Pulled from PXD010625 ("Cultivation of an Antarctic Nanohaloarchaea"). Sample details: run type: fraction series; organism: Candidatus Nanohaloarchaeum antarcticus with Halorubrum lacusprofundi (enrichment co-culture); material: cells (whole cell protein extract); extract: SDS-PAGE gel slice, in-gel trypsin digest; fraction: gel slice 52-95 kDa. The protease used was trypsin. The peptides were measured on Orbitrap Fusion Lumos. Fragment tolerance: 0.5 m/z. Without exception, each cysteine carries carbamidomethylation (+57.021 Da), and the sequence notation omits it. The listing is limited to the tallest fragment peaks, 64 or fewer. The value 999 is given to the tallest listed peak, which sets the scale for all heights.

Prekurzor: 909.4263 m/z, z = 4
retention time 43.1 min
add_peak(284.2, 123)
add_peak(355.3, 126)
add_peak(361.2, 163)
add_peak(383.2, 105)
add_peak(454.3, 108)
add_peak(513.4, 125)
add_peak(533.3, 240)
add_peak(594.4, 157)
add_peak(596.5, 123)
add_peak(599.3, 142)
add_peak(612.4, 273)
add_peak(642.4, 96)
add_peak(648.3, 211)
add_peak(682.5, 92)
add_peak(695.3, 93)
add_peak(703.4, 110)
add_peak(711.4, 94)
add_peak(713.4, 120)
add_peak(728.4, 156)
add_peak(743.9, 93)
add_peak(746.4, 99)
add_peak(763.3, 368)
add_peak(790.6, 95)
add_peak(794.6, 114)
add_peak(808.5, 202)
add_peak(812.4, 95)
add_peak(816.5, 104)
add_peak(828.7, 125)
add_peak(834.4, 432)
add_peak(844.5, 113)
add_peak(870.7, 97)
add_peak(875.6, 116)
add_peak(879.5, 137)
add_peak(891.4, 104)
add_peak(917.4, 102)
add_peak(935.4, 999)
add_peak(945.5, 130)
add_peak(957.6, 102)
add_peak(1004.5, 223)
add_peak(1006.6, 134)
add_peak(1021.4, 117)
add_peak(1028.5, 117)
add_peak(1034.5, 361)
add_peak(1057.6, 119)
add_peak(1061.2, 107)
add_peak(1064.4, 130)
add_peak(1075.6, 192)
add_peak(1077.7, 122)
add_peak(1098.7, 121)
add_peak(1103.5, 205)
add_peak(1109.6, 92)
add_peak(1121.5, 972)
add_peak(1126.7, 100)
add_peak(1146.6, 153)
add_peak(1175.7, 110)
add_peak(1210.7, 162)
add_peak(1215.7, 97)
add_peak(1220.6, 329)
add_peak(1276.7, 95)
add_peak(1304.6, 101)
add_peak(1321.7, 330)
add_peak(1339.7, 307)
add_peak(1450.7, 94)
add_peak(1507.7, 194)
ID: LVAVAGTPVDTADEFEAAIADAGETVSVTADDGDGER
Confidence in the match: 99%
Not ruled out: none in contention
PTMs: none
Mass error: -1.2 ppm
Bonds covered: 20 of 36
Order not shown by the fragments: L1-A3, G6-T7, P8-V9, D10-D13, F15-A18, I19-A22, G33-D34, G35-R37
Annotated peaks:
add_peak(284.2, 123) b3
add_peak(355.3, 126) a4 or b8++
add_peak(361.2, 163) y3
add_peak(383.2, 105) b4
add_peak(454.3, 108) b5
add_peak(513.4, 125) ?
add_peak(533.3, 240) y5
add_peak(594.4, 157) b7-H2O
add_peak(596.5, 123) ?
add_peak(599.3, 142) ?
add_peak(612.4, 273) b7
add_peak(642.4, 96) ?
add_peak(648.3, 211) y6
add_peak(682.5, 92) ?
add_peak(695.3, 93) ?
add_peak(703.4, 110) ?
add_peak(711.4, 94) ?
add_peak(713.4, 120) ?
add_peak(728.4, 156) ?
add_peak(743.9, 93) ?
add_peak(746.4, 99) ?
add_peak(763.3, 368) y7
add_peak(790.6, 95) ?
add_peak(794.6, 114) ?
add_peak(808.5, 202) b9
add_peak(812.4, 95) ?
add_peak(816.5, 104) ?
add_peak(828.7, 125) ?
add_peak(834.4, 432) y8
add_peak(844.5, 113) ?
add_peak(870.7, 97) b18-H2O++
add_peak(875.6, 116) ?
add_peak(879.5, 137) b18++
add_peak(891.4, 104) ?
add_peak(917.4, 102) y9-H2O
add_peak(935.4, 999) y9
add_peak(945.5, 130) ?
add_peak(957.6, 102) ?
add_peak(1004.5, 223) ?
add_peak(1006.6, 134) b11-H2O
add_peak(1021.4, 117) ?
add_peak(1028.5, 117) ?
add_peak(1034.5, 361) y10
add_peak(1057.6, 119) ?
add_peak(1061.2, 107) ?
add_peak(1064.4, 130) ?
add_peak(1075.6, 192) ?
add_peak(1077.7, 122) b12-H2O
add_peak(1098.7, 121) ?
add_peak(1103.5, 205) y11-H2O
add_peak(1109.6, 92) ?
add_peak(1121.5, 972) y11
add_peak(1126.7, 100) ?
add_peak(1146.6, 153) ?
add_peak(1175.7, 110) ?
add_peak(1210.7, 162) b13
add_peak(1215.7, 97) ?
add_peak(1220.6, 329) y12
add_peak(1276.7, 95) ?
add_peak(1304.6, 101) y13-NH3
add_peak(1321.7, 330) y13
add_peak(1339.7, 307) b14
add_peak(1450.7, 94) y14
add_peak(1507.7, 194) y15